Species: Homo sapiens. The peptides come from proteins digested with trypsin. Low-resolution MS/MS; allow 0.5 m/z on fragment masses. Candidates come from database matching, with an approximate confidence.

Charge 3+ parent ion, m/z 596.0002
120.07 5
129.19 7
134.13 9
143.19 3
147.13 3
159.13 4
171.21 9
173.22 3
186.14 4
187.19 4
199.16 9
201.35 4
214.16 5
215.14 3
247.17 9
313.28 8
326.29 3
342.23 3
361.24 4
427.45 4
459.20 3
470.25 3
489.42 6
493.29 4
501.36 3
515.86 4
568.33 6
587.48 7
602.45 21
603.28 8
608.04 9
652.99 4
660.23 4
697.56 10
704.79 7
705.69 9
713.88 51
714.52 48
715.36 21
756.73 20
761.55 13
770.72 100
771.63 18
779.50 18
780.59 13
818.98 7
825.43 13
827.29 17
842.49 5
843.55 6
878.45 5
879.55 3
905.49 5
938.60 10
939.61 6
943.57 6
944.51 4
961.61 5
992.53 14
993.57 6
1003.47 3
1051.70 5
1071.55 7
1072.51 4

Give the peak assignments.
770.72 (b14++), 713.88 (b13++), 602.45 (b5+), 827.29 (b15++), 761.55 (b14-H2O++), 825.43 (y7-NH3+ or b8-H2O+), 697.56 (b6-H2O+), 608.04 (b11++), 247.17 (y2+), 134.13 (y1+), 603.28 (b5+ isotope), 1071.55 (y10+), 943.57 (y8+), 489.42 (b4+), 843.55 (b8+), 842.49 (y7+), 120.07 (immonium F), 1072.51 (y10+ isotope)

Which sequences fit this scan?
{"KNVFIIGATNRPDIID": "99%"}

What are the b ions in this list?
b4, b5, b8, b11, b13, b14 and b15.